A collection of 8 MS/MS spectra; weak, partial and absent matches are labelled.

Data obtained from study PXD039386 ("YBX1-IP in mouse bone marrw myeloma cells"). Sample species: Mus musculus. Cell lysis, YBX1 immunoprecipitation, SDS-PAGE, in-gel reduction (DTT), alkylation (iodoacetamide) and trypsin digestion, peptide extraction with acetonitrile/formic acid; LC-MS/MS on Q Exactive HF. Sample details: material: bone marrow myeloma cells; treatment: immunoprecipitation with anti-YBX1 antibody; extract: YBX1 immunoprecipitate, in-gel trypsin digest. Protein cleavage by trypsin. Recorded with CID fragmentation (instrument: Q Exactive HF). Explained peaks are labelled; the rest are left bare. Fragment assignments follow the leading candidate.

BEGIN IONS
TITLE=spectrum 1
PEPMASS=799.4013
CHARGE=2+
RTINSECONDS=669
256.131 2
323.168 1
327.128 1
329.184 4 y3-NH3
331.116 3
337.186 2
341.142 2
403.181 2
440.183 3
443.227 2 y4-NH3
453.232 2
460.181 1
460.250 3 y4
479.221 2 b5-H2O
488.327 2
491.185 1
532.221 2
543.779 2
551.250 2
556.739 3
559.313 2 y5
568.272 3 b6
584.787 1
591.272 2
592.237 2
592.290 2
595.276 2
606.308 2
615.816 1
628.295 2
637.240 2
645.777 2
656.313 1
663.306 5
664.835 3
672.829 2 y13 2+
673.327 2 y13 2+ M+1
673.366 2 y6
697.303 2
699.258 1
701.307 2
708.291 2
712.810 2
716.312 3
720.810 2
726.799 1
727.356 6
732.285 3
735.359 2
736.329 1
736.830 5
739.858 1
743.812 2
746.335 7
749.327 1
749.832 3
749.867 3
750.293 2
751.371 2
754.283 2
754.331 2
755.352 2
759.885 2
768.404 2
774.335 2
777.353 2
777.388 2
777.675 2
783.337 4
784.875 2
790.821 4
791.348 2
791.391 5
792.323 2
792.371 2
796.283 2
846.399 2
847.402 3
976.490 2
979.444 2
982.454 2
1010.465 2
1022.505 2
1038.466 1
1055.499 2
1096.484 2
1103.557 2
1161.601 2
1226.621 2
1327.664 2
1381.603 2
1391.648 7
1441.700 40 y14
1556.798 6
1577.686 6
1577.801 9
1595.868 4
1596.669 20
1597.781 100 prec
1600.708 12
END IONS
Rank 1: [+57.0215]-VPGADAQTQNVNQAK - uncertain, 40% or something else - uncertain, 60%

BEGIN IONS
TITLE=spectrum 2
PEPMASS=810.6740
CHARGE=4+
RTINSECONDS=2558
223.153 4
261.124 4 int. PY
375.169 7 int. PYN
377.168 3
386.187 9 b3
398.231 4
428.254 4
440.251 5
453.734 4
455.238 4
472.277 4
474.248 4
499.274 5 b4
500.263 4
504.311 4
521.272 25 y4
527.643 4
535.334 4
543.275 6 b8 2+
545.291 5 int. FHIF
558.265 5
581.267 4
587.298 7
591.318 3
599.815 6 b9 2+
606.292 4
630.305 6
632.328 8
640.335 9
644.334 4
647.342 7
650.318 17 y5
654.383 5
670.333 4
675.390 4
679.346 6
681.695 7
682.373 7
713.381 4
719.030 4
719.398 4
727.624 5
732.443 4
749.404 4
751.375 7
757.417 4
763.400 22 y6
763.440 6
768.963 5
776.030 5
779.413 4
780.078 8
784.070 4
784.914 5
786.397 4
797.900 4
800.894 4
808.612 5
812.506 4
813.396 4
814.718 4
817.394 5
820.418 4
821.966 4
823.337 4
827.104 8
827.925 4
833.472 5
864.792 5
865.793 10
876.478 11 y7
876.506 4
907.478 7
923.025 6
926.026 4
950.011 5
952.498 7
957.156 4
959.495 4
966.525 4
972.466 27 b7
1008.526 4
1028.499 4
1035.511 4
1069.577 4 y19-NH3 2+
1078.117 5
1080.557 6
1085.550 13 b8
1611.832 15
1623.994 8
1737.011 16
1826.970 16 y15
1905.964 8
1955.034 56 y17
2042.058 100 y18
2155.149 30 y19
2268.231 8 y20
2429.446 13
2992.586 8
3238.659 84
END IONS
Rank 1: TFHIFYYLLSGAGEH[+57.0215]LKTDLLLEPYNK - outside chance, 15% or TFHIFYYLLSGAGEHLK[+57.0215]TDLLLEPYNK - outside chance, 10% or TFHIFYYLLSGAGEHLKTD[+57.0215]LLLEPYNK - outside chance, 5% or TFHIFYYLLSGAGE[+57.0215]HLKTDLLLEPYNK - outside chance, 5% or something else - favoured, 65%

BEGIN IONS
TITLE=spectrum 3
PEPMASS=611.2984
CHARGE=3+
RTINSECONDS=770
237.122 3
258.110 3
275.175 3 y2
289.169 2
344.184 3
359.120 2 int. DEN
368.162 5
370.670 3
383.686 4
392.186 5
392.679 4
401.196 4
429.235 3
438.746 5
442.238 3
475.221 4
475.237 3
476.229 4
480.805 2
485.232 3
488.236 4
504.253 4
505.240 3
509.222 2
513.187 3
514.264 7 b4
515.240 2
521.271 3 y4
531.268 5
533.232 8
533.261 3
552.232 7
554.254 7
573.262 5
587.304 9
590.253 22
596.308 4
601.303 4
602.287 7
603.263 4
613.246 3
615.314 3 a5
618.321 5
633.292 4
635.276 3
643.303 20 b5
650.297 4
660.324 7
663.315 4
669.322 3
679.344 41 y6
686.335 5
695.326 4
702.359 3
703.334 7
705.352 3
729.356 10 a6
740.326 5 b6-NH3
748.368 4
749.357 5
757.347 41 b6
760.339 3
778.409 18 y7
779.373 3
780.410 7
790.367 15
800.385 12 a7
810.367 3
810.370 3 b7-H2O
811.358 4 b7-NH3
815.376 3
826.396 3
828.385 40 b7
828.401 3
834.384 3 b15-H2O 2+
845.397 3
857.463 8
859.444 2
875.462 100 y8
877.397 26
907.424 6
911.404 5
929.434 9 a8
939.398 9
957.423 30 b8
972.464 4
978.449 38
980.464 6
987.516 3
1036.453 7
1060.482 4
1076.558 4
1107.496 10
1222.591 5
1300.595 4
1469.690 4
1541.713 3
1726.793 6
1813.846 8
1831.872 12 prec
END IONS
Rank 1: LREDENAEPVGTT[-18.0106]YQK - favoured, 65% or LREDENAEPVGT[-18.0106]TYQK - outside chance, 20% or something else - outside chance, 15%

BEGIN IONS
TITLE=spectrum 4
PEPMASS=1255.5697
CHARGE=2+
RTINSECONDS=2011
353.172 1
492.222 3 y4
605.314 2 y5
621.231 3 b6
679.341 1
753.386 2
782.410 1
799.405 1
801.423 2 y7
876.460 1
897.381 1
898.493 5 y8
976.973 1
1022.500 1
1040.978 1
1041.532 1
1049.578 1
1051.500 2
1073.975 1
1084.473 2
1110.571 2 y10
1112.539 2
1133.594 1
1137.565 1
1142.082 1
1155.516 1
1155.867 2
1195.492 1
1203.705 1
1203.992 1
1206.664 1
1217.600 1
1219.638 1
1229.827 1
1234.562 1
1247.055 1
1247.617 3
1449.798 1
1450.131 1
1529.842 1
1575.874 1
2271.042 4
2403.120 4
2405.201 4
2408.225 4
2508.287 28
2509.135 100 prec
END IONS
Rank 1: M[+15.9949]GFGPDPTFSSC[+57.0215]VPDPPVISEEK isolated at M+1 - probable, 90%
Matched intensity: 56%

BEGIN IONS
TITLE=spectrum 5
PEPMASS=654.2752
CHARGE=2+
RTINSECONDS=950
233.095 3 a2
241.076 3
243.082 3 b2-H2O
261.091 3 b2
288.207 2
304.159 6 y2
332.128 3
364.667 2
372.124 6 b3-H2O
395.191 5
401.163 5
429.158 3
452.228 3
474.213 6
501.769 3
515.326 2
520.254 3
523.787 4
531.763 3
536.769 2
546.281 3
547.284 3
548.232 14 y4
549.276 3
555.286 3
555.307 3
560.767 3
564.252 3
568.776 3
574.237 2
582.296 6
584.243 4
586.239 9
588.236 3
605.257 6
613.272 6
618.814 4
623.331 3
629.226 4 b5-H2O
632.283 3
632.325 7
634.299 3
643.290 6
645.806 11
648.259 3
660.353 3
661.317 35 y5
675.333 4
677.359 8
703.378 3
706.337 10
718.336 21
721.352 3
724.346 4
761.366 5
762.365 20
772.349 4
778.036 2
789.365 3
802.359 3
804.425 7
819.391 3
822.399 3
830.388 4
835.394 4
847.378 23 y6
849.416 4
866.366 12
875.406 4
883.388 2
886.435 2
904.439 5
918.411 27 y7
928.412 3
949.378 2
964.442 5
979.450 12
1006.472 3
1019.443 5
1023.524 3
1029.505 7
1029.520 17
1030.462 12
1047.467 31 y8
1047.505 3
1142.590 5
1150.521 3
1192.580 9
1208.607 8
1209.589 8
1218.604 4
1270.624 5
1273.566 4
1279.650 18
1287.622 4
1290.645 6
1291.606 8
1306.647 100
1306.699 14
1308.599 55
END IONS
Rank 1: EMEAE[+57.0215]LEDER - favoured, 70% or something else - outside chance, 30%

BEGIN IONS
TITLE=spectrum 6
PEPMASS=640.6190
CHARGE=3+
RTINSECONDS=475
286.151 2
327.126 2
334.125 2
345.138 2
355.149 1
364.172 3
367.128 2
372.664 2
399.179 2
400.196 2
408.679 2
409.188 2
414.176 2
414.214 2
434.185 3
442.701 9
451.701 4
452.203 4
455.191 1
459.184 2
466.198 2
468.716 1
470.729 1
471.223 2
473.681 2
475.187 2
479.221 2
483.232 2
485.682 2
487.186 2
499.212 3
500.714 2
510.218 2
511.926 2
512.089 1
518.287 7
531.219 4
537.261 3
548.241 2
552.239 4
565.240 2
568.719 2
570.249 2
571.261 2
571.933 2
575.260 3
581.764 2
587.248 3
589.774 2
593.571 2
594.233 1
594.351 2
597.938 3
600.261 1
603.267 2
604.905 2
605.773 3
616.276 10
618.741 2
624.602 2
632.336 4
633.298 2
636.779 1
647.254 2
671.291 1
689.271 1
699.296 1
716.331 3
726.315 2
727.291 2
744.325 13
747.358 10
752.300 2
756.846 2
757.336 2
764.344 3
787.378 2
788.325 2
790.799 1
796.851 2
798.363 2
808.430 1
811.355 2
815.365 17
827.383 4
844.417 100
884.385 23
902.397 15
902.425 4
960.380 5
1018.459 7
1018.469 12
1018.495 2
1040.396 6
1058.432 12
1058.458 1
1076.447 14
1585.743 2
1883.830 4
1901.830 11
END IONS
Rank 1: unidentified

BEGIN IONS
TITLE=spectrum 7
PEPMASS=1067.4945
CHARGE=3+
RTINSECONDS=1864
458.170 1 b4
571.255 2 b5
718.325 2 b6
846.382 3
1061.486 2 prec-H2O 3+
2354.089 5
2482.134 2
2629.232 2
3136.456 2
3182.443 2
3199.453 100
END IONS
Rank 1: C[+57.0215]PEALFPPSFLGMESC[+57.0215]GIHETTFNSIMK - uncertain, 40% or something else - uncertain, 60%

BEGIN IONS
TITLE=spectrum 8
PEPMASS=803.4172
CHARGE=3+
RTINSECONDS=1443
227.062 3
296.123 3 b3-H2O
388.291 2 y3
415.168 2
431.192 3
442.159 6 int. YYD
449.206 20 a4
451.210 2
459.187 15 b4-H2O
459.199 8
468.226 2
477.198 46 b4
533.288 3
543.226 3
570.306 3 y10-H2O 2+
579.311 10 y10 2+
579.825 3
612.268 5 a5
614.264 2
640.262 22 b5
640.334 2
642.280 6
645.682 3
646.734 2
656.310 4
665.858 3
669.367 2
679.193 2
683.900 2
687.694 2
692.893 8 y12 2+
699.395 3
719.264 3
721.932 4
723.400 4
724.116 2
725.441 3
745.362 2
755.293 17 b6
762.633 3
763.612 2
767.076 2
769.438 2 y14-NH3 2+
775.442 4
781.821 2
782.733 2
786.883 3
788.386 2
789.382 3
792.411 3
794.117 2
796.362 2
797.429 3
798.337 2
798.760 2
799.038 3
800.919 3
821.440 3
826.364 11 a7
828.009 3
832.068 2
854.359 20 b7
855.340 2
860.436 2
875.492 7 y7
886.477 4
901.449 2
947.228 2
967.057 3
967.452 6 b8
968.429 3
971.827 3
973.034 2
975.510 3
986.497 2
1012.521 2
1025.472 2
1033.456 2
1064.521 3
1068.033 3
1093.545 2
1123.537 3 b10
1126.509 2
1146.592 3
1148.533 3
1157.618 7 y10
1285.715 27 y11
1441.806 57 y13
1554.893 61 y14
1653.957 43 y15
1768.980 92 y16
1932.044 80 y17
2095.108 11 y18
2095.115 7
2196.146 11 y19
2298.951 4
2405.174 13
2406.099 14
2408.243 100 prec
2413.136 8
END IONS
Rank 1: [-18.0106]-ETTYYDVLGVKPNATQEELKK - favoured, 70% or something else - outside chance, 30%